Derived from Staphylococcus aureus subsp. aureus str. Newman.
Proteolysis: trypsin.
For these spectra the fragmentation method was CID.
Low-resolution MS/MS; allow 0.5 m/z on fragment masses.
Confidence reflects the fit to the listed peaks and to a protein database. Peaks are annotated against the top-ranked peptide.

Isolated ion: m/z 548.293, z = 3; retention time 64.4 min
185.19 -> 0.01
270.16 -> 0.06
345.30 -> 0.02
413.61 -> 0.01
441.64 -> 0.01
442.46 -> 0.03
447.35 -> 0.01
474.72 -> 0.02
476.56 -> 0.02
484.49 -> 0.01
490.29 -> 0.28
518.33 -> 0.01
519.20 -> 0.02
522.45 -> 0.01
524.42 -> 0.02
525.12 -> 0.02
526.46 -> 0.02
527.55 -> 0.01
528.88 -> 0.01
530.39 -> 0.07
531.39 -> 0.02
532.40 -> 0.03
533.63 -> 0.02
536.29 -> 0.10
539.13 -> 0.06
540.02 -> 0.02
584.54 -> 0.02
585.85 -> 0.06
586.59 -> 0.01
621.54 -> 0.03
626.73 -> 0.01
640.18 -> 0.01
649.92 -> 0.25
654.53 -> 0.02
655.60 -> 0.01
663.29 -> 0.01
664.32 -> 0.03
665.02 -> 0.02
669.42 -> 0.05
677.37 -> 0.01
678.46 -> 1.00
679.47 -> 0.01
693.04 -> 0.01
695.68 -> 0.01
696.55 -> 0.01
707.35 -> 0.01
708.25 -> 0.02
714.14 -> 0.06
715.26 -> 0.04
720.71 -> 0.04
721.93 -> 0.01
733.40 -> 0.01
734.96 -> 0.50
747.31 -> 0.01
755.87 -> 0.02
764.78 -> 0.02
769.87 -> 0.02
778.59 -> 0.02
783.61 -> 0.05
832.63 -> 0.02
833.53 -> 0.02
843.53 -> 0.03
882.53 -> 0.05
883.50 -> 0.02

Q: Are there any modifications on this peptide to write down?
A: Yes. Modification entry: a heavy SILAC label on K16.

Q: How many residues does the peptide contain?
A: 16 residues long.

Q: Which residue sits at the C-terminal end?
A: The residue is lysine (K).

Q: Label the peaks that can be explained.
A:
* 442.46 = y7^2
* 585.85 = y10^2
* 621.54 = y11^2
* 649.92 = y12^2
* 678.46 = y13^2
* 734.96 = y14^2
* 490.29 = y14^3
* 778.59 = y15^2
* 270.16 = b3-18

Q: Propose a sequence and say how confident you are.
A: SSIGGAATDLHDHLIK[+8.0142] - confident, 99%

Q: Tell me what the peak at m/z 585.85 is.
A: m/z 585.85 is assigned as y10^2, that is, the last 10 residues (ATDLHDHLIK), charge 2+.

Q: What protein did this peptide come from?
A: Haloacid dehalogenase-like hydrolase (NWMN_2221, A0A0H3KIF3), residues 43 to 58.

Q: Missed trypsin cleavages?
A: No, none.